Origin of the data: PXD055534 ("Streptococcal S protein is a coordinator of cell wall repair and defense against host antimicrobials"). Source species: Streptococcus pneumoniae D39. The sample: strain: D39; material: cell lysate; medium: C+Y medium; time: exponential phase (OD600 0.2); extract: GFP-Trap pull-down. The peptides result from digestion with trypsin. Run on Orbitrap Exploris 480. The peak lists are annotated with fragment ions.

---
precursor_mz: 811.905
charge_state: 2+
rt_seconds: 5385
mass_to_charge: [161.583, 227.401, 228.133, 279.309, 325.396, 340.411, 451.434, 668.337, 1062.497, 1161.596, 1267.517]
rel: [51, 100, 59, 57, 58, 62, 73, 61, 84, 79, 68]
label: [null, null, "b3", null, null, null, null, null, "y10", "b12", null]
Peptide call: AGVAYVEATDIADATR (prob. 0.60)